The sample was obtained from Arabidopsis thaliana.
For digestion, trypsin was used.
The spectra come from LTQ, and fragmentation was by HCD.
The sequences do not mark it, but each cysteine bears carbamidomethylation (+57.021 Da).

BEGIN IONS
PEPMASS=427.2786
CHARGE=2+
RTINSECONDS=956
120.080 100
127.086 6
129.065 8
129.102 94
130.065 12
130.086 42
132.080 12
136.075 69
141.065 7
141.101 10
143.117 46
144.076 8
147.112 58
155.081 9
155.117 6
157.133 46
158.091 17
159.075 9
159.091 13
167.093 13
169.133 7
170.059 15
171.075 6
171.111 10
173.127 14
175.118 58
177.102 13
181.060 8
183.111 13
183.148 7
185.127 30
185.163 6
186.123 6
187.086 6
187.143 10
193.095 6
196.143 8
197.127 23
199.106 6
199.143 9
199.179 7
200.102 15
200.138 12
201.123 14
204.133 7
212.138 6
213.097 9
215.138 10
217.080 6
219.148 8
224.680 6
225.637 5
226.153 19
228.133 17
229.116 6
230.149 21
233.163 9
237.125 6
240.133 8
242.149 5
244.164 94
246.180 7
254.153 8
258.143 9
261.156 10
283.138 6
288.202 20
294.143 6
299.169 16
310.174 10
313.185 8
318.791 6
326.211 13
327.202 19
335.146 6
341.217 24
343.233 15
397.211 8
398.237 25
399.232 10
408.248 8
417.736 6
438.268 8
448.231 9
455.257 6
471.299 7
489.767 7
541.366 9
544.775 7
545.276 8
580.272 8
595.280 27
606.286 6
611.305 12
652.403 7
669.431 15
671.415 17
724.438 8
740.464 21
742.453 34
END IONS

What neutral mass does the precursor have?
852.543 Da, found by subtracting 1.00728 from the m/z and multiplying the difference by 2.

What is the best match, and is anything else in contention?
IAQVVVPK
Confidence in the match: 98%

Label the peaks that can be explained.
129.10 y1-H2O+ | 130.09 y1-NH3+ | 147.11 y1+ | 157.13 a2+ | 185.13 b2+ | 226.15 y2-H2O+ | 244.16 y2+ | 299.17 int. AQV | 313.19 b3+ | 327.20 int. QVV | 343.23 y3+ | 398.24 int. AQVV | 541.37 y5+ | 652.40 y6-NH3+ | 669.43 y6+ | 740.46 y7+

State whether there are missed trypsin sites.
No missed sites.

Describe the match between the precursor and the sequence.
The deviation from the calculated m/z of 427.2789 is -0.8 ppm.

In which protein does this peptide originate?
Acyl-CoA hydrolase 2 (ACH2, F4HU51), residues 27 to 34; number of other genes with the same peptide: 2.